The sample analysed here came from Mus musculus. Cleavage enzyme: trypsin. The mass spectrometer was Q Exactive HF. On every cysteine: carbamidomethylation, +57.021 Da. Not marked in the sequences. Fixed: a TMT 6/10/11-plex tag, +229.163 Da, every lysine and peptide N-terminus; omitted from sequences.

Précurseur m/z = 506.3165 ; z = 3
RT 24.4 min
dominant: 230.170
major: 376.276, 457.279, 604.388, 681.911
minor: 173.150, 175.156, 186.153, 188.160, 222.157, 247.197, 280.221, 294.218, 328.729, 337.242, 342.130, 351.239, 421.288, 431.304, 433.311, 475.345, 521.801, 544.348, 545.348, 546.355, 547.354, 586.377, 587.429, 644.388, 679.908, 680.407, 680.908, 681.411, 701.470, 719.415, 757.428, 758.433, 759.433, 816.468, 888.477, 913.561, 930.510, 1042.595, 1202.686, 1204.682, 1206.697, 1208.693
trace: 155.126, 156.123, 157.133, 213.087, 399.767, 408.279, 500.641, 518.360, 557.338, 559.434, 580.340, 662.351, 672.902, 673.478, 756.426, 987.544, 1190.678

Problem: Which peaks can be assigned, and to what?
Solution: 376.276: y1 | 475.345: y2 | 604.388: y3 | 719.415: y4 | 816.468: y5 | 930.510: y6 | 587.429: b1 | 294.218: b1 2+ | 701.470: b2 | 351.239: b2 2+ | 399.767: b3 2+ | 457.279: b4 2+ | 1042.595: b5 | 521.801: b5 2+ | 586.377: y3-H2O | 559.434: a1 | 673.478: a2 | 500.641: precursor-NH3 3+ | 342.130: int(PDE) | 230.170: tag ion

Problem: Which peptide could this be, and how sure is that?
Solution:
1. KNPDEVK (0.99)

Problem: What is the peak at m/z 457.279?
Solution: At m/z 457.279 the ion is b4 2+, which denotes the first 4 residues (KNPD), charge 2+.

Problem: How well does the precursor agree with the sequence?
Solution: Calculated m/z: 506.3149; error: +3.1 ppm.

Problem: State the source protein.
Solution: Parvalbumin alpha (Pvalb, P32848), residues 39 to 45.